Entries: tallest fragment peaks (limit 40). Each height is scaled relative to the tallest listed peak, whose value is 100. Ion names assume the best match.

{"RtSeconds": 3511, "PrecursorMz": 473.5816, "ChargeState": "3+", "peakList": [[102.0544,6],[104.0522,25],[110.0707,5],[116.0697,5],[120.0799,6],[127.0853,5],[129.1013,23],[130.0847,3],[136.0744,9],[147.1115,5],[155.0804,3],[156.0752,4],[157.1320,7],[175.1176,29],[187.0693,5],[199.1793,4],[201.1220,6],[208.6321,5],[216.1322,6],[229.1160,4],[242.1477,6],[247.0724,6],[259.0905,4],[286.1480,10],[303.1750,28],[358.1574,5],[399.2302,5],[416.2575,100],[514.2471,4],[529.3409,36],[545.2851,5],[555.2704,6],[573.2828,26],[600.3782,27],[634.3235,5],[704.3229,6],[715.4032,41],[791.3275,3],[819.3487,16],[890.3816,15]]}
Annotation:
102.0544 immonium E
104.0522 immonium M
175.1176 y1
187.0693 DA internal
201.1220 EV-CO internal
208.6321 y3++
216.1322 b2
229.1160 EV internal
242.1477 IQ internal
247.0724 MD internal
259.0905 EE internal
286.1480 y2-NH3
303.1750 y2
358.1574 EEV internal
399.2302 y3-NH3
416.2575 y3
529.3409 y4
545.2851 a5
555.2704 b5-H2O
573.2828 b5
600.3782 y5
704.3229 b6
715.4032 y6
819.3487 b7
890.3816 b8
Best match: SKEEVMDAIIQR [near certain]
Explained intensity: 82%

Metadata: Sample origin: Blautia producta ATCC 27340 = DSM 2950. Experimental condition: strain: DSM 2950; genome: CP039126; material: cells; time: exponential phase; medium: YCFA; extract: low-molecular-weight fraction, basic depletion (ACN/TEAB). enzyme=trypsin. Spectra were acquired by HCD fragmentation.